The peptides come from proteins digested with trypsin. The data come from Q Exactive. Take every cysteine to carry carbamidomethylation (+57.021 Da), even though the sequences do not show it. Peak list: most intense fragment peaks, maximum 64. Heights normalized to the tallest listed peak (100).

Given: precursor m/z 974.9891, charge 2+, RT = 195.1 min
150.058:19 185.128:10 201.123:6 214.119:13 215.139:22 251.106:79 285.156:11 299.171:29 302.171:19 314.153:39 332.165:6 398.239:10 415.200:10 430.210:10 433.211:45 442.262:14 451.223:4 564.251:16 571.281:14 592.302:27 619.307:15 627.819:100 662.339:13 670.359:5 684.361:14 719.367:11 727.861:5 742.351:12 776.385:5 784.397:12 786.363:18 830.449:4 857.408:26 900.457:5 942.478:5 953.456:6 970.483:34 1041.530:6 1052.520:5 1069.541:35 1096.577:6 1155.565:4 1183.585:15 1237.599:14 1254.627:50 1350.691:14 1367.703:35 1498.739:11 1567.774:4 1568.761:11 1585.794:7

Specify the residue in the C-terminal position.
Residue: methionine (M).

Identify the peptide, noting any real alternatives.
ALKEADNDIVNAIMSLTM
Assignment confidence: secure, 99%

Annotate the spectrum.
150.058 y1 | 251.106 y2 | 451.223 y4 | 185.128 b2 | 442.262 b4 | 857.408 b8 | 970.483 b9 | 1069.541 b10 | 1183.585 b11 | 592.302 b11++ | 1254.627 b12 | 627.819 b12++ | 1367.703 b13 | 684.361 b13++ | 1498.739 b14 | 1585.794 b15 | 900.457 b17++ | 433.211 y4-H2O | 564.251 y5-H2O | 953.456 b9-NH3 | 1052.520 b10-NH3 | 1237.599 b12-NH3 | 619.307 b12-NH3++ | 1350.691 b13-NH3 | 1567.774 b15-H2O | 1568.761 b15-NH3 | 784.397 b15-H2O++ | 201.123 internal SL | 214.119 internal VN | 215.139 internal LT | 285.156 internal VNA | 299.171 internal NAI | 302.171 internal SLT | 314.153 internal IMS-H2O | 332.165 internal IMS | 398.239 internal IVNA | 430.210 internal NAIM

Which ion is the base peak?
m/z 627.819: b12++, the first 12 residues (ALKEADNDIVNA), charge 2+.

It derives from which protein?
Nascent polypeptide-associated complex subunit alpha (icd-2, Q86S66), residues 178 to 195.